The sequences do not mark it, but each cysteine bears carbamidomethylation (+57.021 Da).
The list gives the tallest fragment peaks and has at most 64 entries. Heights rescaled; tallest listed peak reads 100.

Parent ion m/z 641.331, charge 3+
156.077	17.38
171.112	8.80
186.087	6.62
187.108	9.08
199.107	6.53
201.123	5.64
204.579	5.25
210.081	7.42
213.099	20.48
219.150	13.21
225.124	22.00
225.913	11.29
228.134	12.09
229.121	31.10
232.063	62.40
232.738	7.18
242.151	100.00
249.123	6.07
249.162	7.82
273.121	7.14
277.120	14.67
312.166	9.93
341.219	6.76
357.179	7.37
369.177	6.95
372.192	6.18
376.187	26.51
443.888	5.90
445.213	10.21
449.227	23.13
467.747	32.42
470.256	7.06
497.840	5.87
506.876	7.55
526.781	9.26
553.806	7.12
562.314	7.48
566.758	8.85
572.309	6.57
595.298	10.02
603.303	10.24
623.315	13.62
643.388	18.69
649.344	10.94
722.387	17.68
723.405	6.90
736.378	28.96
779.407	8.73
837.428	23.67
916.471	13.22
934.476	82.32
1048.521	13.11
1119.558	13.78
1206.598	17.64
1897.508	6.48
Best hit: IQVEFVSANPTSSLHVGH
Estimated confidence: 99%
Modifications: none
Calculated monoisotopic mass: 1920.9694 Da
Explained intensity: 69%
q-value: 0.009
Measured neutral mass: 1920.971 Da
Termini: one end was not made by the enzyme
Residues the ladder does not order: I1-Q2, F5-V6
Assignments: 156.077 (y(1)) | 171.112 (internal PT-CO) | 186.087 (internal AN) | 187.108 (internal VS) | 199.107 (internal PT) | 201.123 (internal SL) | 213.099 (y(2)) | 225.124 (b(2)-NH3) | 228.134 (internal QV) | 229.121 (internal VE) | 242.151 (b(2)) | 249.123 (internal EF-CO) | 273.121 (internal SAN) | 277.120 (internal EF) | 312.166 (y(3)) | 341.219 (b(3)) | 357.179 (internal QVE) | 376.187 (internal VEF) | 449.227 (y(4)) | 467.747 (y(9)^2) | 470.256 (b(4)) | 562.314 (y(5)) | 623.315 (internal PTSSLH) | 649.344 (y(6)) | 736.378 (y(7)) | 837.428 (y(8)) | 916.471 (y(9)-H2O) | 934.476 (y(9)) | 1048.521 (y(10)) | 1119.558 (y(11)) | 1206.598 (y(12))

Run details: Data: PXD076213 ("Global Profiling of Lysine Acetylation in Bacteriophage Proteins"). Protein digestion was performed with trypsin. Recorded with HCD fragmentation (instrument: Q Exactive HF).